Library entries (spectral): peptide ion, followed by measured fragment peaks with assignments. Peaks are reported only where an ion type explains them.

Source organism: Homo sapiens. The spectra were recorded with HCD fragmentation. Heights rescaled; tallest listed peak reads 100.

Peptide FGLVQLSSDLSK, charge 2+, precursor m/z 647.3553
101.072	17	Q immonium
120.081	100	F immonium
129.102	25	y(1)-18
130.086	8	y(1)-17
143.118	4	GL-28 internal
147.113	18	y(1)
171.113	7	GL internal
173.129	15	LS-28 internal
177.102	16	a(2)
185.165	17	LV-28 internal
200.139	8	VQ-28 internal
201.124	14	LS internal
205.097	41	b(2)
213.159	4	LV internal
228.135	21	VQ internal
234.144	18	y(2)
270.182	8	GLV internal
290.186	11	a(3)
318.181	77	b(3)
341.219	7	LVQ internal
347.228	10	y(3)
389.255	17	a(4)
417.248	8	b(4)
430.229	9	y(8)-18^2+
462.254	4	y(4)
549.288	10	y(5)
636.321	46	y(6)
749.404	44	y(7)
859.451	12	y(8)-18
860.437	44	y(8)-17
877.462	50	y(8)
976.535	37	y(9)
1089.616	7	y(10)
1146.634	9	y(11)
P(correct): 99%

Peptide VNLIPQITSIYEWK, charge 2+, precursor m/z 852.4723
186.124	1	a(2)
197.093	6	b(2)-17
200.140	1	NL-28 internal
214.119	68	b(2)
226.119	5	PQ internal
228.135	2	NL internal
299.208	4	a(3)
309.192	3	b(3)-18
327.203	100	b(3)
333.192	4	y(2)
339.203	3	IPQ internal
341.219	7	NLI internal
412.293	12	a(4)
423.262	2	b(4)-17
440.290	12	b(4)
625.299	4	y(4)
632.834	7	y(10)^2+
825.414	2	y(6)
926.463	5	y(7)
1039.551	3	y(8)
1246.647	1	y(10)-18
1264.661	69	y(10)
1377.747	2	y(11)
P(correct): 99%

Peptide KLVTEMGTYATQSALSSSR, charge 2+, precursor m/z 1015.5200
175.120	7	y(1)
231.100	6	TE internal
262.153	9	y(2)
323.246	14	b(3)-18
341.256	34	b(3)
436.217	28	y(4)
442.304	12	b(4)
549.299	23	y(5)
571.347	28	b(5)
620.337	9	y(6)
702.387	49	b(6)
707.374	32	y(7)
759.408	13	b(7)
835.434	11	y(8)
860.451	14	b(8)
936.481	51	y(9)
1006.516	55	parent-18^2+
1094.554	13	b(10)
1170.574	62	y(11)
1271.610	43	y(12)
1328.646	100	y(13)
1459.693	88	y(14)
1588.734	49	y(15)
1689.782	76	y(16)
P(correct): 99%

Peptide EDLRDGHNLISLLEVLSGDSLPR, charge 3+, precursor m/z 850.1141
175.119	5	y(1)
201.124	10	IS internal
228.134	12	y(4)-17^2+
229.118	7	DL internal
243.133	5	LE internal
272.171	22	y(2)
460.205	10	b(8)-18^2+
469.209	57	b(8)^2+
472.289	30	y(4)
516.749	6	b(9)-18^2+
525.752	97	b(9)^2+
573.292	5	b(10)-18^2+
582.294	29	b(10)^2+
587.316	6	y(5)
616.805	77	b(11)-18^2+
625.811	44	b(11)^2+
644.337	51	y(6)
673.347	61	b(12)-18^2+
682.356	32	b(12)^2+
731.367	100	y(7)
738.892	28	b(13)^2+
794.405	5	b(14)-18^2+
794.905	13	b(14)-17^2+
803.413	81	b(14)^2+
823.367	6	b(7)
844.449	85	y(8)
852.951	24	b(15)^2+
937.416	5	b(8)
943.523	66	y(9)
1050.510	7	b(9)
1054.550	6	y(10)-18
1072.562	73	y(10)
1163.576	21	b(10)
1185.649	42	y(11)
1250.611	5	b(11)
1298.727	13	y(12)
1363.704	6	b(12)
1385.758	37	y(13)
1498.863	7	y(14)
P(correct): 99%